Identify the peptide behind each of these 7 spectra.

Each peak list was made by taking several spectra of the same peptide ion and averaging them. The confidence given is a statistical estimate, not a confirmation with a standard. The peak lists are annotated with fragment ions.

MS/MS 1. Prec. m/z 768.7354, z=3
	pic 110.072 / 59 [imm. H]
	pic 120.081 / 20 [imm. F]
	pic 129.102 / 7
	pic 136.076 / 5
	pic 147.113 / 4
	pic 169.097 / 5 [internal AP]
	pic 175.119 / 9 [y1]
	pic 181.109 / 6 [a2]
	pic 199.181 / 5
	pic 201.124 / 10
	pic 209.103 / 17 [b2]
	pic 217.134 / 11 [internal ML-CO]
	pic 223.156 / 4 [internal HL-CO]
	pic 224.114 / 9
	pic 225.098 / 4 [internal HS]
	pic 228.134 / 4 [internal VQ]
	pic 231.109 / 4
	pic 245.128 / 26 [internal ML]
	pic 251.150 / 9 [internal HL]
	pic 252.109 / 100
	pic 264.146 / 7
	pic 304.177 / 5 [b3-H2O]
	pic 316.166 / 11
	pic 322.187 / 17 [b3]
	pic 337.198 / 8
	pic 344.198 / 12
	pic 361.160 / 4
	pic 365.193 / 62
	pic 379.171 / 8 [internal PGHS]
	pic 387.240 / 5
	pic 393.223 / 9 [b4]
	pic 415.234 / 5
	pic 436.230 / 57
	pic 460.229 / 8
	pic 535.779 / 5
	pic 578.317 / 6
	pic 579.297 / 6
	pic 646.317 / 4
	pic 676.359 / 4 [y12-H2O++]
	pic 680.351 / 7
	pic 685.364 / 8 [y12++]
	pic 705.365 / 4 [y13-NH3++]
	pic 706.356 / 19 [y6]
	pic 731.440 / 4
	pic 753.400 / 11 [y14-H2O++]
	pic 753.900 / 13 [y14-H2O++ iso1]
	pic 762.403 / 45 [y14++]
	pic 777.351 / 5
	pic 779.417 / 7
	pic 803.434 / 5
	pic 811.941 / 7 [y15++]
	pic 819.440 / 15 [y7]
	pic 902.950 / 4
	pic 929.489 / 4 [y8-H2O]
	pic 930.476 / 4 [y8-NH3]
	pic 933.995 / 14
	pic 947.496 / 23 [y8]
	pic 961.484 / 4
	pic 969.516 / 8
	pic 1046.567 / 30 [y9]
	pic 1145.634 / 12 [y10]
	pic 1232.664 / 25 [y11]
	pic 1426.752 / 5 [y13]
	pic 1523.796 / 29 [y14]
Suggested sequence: AHLAPF[+44.9851]VPGHSVVQIEGMLTR
Probability correct: 0.99
Calculated monoisotopic mass: 2303.1845 Da | Intensity explained: 54%

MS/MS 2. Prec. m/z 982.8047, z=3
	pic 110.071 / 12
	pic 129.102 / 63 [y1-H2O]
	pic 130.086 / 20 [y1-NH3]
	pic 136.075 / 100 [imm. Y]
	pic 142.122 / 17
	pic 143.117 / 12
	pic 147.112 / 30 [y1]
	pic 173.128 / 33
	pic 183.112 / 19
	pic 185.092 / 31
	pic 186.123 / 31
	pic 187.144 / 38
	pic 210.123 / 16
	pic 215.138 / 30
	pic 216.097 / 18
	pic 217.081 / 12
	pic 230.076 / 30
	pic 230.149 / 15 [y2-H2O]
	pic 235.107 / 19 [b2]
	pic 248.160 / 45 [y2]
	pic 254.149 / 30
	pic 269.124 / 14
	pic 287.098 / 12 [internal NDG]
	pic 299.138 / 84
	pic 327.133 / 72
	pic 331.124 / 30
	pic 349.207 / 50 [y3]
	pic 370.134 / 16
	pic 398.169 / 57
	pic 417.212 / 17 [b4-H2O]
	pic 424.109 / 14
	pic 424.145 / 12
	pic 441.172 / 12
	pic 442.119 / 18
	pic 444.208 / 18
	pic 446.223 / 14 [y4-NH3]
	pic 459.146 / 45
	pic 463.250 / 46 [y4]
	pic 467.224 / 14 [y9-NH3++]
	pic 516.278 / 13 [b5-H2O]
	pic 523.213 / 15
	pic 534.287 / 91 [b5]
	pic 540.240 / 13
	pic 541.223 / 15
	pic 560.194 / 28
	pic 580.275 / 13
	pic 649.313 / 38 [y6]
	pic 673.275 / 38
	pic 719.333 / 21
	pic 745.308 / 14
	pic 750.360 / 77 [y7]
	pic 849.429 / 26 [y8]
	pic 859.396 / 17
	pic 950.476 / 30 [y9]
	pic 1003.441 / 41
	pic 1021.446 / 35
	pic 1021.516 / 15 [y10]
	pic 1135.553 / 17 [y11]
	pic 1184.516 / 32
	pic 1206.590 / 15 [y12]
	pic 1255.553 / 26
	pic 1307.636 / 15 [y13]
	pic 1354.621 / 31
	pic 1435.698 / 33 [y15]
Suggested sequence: YAVTVANDGTVTM[+15.9949]ATGATANATVTDANTTK
Probability correct: 0.99
Calculated monoisotopic mass: 2945.3924 Da | Intensity explained: 43%

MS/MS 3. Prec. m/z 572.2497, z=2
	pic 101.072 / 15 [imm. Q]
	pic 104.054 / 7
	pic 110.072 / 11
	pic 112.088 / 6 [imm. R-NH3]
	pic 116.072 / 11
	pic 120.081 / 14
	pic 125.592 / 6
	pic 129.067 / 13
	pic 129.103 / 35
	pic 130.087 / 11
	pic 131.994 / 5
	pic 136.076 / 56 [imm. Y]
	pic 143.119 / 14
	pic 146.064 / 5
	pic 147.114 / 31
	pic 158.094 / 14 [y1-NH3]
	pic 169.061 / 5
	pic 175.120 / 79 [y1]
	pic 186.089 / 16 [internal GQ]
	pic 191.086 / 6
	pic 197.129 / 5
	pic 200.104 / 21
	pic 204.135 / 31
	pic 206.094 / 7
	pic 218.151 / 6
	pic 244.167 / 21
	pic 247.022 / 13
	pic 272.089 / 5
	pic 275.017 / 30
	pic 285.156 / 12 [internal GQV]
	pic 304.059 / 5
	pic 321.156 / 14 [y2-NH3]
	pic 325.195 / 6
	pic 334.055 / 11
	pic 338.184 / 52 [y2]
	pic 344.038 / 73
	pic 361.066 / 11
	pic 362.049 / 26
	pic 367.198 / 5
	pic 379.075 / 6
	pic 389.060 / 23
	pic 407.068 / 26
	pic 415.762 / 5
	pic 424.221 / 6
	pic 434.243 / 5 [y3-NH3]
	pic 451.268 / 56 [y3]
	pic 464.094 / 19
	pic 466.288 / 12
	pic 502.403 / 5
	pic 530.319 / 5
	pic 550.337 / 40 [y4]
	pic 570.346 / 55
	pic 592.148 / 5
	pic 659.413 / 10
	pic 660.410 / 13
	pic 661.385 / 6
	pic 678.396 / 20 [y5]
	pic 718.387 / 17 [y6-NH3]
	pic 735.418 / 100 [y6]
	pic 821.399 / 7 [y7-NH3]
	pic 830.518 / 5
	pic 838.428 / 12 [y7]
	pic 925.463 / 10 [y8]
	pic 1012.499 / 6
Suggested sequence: CDSCGQVLYR
Probability correct: 0.99
Calculated monoisotopic mass: 1142.4849 Da | Intensity explained: 45%

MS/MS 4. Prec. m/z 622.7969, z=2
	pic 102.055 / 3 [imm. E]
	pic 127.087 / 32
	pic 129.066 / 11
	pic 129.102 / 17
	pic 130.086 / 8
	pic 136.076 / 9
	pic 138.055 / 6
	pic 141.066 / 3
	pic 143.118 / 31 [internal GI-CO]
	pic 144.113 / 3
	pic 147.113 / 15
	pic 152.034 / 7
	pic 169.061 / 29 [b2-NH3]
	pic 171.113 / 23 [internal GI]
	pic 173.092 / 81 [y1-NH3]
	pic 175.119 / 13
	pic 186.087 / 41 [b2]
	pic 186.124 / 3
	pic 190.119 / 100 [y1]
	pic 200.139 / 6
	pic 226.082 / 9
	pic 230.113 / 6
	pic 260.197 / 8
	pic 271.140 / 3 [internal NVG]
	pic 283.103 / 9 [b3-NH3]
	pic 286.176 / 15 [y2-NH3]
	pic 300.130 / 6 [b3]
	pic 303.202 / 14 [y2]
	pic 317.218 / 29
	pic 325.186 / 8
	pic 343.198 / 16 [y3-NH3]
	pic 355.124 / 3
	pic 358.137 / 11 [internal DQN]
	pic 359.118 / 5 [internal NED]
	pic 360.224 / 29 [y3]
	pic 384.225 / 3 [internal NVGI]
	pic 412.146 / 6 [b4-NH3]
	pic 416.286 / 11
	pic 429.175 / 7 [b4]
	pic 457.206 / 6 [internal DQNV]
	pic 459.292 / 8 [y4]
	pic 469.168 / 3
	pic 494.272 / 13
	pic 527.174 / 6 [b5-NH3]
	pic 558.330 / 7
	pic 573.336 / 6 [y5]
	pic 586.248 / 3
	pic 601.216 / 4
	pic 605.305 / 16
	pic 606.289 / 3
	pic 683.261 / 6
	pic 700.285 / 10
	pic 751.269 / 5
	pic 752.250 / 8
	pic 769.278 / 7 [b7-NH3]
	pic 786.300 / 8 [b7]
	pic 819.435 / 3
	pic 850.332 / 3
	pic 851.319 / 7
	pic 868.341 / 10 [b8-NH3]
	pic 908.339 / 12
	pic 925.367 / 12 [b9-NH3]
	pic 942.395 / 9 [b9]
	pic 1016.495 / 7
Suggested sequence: GQNEDQNVGIK[+43.0058]
Probability correct: 0.99
Calculated monoisotopic mass: 1243.5793 Da | Intensity explained: 61%

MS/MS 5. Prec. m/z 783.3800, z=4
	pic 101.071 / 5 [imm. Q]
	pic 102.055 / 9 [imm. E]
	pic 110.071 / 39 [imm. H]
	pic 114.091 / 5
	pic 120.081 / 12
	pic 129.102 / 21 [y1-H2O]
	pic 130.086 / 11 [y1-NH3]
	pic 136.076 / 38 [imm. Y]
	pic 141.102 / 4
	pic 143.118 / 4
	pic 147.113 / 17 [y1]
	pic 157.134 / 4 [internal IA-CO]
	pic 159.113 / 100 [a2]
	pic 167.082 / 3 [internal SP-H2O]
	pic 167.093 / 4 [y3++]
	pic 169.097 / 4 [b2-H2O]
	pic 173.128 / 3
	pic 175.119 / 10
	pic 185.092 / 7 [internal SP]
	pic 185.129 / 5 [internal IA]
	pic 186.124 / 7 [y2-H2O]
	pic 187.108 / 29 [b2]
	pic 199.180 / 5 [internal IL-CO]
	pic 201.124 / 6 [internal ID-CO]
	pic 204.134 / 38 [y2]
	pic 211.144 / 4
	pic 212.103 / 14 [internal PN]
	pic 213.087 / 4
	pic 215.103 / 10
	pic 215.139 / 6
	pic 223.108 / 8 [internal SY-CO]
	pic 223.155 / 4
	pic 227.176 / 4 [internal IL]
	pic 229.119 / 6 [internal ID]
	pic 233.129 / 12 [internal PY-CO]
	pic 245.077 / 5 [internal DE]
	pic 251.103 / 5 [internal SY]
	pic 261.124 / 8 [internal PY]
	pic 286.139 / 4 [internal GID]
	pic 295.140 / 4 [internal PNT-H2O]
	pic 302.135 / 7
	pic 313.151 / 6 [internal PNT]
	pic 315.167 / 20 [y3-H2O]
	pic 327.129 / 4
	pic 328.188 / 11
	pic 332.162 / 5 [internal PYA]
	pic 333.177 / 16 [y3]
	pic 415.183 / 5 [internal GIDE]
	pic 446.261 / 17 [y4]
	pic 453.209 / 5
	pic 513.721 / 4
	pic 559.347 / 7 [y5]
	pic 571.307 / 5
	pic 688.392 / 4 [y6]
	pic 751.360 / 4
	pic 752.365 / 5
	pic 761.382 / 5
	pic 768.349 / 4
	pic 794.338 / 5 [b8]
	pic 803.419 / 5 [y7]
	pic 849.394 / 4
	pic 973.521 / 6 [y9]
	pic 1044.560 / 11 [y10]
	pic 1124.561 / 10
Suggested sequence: SVDPNTASPYASYLQYGHIAGIDEILEGK + a sodium ion in place of a proton (+21.982 Da) (site open)
Probability correct: 0.90

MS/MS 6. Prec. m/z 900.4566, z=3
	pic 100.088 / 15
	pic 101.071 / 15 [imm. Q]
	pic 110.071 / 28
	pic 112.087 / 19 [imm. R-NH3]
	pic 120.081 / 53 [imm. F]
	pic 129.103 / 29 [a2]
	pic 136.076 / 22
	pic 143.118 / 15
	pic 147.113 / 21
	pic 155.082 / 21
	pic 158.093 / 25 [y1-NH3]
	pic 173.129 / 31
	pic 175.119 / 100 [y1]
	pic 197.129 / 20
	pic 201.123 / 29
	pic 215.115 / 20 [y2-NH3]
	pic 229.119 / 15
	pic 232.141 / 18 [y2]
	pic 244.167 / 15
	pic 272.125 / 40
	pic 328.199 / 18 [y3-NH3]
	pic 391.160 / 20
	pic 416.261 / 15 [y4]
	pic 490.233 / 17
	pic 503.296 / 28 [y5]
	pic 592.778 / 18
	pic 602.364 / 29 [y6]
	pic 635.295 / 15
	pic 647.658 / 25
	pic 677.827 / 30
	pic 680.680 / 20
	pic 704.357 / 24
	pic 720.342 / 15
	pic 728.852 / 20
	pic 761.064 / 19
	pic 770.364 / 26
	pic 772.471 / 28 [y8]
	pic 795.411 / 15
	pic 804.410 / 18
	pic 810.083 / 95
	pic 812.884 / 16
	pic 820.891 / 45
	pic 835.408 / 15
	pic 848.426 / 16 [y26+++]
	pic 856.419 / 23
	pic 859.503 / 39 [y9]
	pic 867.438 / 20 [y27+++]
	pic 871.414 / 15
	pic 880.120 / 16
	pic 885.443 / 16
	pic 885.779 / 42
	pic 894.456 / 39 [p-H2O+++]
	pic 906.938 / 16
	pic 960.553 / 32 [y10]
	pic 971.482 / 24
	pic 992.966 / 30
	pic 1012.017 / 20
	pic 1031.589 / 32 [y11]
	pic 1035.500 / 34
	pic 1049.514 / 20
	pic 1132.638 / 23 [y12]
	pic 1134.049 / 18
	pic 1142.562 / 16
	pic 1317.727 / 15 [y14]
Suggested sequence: VGDFAVAVGNPFGLGQTATSGIVSALGR with a potassium ion in place of a proton (+37.956 Da); the site is not settled
Probability correct: 0.90

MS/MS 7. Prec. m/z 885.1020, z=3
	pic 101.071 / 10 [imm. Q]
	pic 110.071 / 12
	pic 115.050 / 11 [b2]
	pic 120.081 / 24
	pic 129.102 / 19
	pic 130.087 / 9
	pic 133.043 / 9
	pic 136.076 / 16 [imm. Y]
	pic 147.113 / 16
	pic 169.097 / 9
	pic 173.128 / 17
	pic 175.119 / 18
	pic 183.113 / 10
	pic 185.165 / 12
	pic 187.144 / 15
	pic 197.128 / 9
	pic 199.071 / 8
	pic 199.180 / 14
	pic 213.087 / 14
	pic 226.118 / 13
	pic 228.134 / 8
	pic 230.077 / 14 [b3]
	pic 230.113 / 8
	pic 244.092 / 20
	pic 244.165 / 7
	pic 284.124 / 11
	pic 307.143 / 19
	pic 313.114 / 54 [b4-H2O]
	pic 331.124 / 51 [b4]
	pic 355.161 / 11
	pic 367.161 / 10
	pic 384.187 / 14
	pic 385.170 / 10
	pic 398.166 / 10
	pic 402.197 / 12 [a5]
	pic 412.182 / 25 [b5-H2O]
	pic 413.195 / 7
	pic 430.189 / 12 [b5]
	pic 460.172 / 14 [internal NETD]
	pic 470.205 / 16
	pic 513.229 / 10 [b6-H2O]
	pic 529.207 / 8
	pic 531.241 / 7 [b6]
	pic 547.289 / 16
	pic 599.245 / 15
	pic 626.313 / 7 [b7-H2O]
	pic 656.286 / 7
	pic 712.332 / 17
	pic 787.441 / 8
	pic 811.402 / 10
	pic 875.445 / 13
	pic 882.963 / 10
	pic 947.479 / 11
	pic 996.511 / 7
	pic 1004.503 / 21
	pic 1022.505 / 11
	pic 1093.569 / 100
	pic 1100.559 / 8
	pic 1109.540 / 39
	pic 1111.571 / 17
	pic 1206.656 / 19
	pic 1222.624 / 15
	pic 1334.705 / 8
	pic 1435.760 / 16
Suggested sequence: GGDTVTLNETDLTQIPKVIEYC[+58.0055]K[+58.0055]
Probability correct: 0.90
Calculated monoisotopic mass: 2652.2840 Da | Intensity explained: 24%

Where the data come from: Source species: Escherichia coli. Peptide fragmentation: HCD.